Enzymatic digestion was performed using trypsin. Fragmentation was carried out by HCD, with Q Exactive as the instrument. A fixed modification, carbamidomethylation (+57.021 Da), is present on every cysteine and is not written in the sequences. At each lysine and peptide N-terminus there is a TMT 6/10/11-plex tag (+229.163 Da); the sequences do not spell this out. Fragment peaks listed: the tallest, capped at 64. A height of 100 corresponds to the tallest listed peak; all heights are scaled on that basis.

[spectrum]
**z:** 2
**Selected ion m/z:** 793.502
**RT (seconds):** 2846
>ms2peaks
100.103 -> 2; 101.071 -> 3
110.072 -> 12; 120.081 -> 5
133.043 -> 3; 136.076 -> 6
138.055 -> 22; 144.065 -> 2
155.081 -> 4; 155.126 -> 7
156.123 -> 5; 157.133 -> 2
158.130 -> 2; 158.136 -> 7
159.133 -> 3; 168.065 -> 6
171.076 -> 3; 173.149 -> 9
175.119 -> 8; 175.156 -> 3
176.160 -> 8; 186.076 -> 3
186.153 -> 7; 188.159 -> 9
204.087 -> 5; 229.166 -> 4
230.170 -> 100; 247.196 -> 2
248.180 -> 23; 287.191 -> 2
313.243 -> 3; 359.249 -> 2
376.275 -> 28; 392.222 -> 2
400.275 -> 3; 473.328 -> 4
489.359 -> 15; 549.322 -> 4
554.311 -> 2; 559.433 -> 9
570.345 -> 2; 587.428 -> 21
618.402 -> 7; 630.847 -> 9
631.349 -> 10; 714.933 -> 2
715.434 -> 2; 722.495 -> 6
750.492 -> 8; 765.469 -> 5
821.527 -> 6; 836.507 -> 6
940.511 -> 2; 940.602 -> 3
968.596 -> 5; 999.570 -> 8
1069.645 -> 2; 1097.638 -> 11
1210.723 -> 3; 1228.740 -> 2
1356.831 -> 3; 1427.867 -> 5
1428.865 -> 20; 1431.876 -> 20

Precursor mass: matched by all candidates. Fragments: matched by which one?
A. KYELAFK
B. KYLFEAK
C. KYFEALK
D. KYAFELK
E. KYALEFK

Answer: D

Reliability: 99%
Fragment assignments:
* 376.275 = y1 +K
* 489.359 = y2 +L
* 618.402 = y3 +E
* 765.469 = y4 +F
* 836.507 = y5 +A
* 999.570 = y6 +Y
* 587.428 = b1 +K
* 750.492 = b2 +Y
* 821.527 = b3 +A
* 968.596 = b4 +F
* 1097.638 = b5 +E
* 549.322 = b5^2
* 1210.723 = b6 +L
* 359.249 = y1-NH3
* 559.433 = a1
* 722.495 = a2
* 940.602 = a4
* 1069.645 = a5
* 120.081 = immonium F
* 136.076 = immonium Y
* 230.170 = whole tag